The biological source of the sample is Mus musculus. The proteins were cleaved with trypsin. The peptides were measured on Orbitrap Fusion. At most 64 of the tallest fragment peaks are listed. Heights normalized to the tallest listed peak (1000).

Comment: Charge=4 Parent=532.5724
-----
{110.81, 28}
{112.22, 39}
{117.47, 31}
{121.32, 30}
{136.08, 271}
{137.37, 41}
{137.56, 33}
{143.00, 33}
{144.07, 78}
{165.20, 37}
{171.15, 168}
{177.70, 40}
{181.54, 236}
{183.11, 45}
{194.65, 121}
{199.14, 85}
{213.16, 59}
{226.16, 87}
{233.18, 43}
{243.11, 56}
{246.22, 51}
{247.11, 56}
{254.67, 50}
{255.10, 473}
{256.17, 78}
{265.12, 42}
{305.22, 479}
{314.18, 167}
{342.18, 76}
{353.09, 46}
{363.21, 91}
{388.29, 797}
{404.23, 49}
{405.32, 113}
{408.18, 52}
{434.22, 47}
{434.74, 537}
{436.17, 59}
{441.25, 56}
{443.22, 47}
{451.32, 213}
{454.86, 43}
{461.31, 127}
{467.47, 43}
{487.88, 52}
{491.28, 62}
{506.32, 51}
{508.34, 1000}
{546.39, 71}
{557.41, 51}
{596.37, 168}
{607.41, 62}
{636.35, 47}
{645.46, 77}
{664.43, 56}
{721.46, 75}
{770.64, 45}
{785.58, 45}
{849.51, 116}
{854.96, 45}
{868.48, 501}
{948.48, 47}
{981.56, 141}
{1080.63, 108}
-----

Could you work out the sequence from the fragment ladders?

Precursor (4+) at m/z 532.5724: neutral mass 2126.260 Da.

y ions: C-terminus first, starting mass water plus a proton (19.018):
y1 451.32: +432.30 = K(+304.21)
y2 508.34: +57.02 = G
y3 607.41: +99.07 = V
y4 664.43: +57.02 = G
y5 721.46: +57.03 = G
y? 849.51: +128.05 = a gap that may be Q, or A + G (this step gives no order)
From the last y ion to the whole peptide (MH+): 1277.76 = a gap, not read here

b-ion ladder, read starting at the N-terminus, from a single proton (1.007):
b1 144.07: +143.06 = T with the terminal +42.01
b3 436.17: +292.10 = a gap that may be E + Y (this step gives no order)
b4 868.48: +432.31 = K(+304.21)
b5 981.56: +113.08 = L/I
b6 1080.63: +99.07 = V

Across the two ladders, b 1080.63 to the complement of y 849.51: 198.14 = tentatively V + V

What the steps support is [Acetyl]-T[gap 292.10]K[TMTpro]LV[gap 198.14][gap 128.05]GGVGK[TMTpro]; they leave the rest open. L = Leu or Ile.

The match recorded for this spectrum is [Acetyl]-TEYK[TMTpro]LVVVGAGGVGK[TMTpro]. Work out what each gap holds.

EY accounts for the 292.10 gap (calc. 292.106).
VV accounts for the 198.14 gap (calc. 198.137).
GA accounts for the 128.05 gap (calc. 128.059).
Peptide mass: 2126.260 Da (calculated).

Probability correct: 99%
Ions assigned:
immonium Y: 136.08
b1: 144.07
internal VV-CO: 171.15
internal VV: 199.14
internal LV: 213.16
y1++: 226.16
internal GAGG: 243.11
y2++: 254.67
b2-H2O: 255.10
internal VVG: 256.17
tag ion: 305.22
a3: 408.18
b4++: 434.74
b3: 436.17
y1: 451.32
b5++: 491.28
y2: 508.34
internal K[TMTpro]L: 546.39
internal YK[TMTpro]: 596.37
y3: 607.41
internal K[TMTpro]LV: 645.46
y4: 664.43
y5: 721.46
y7: 849.51
b4: 868.48
b5: 981.56
b6: 1080.63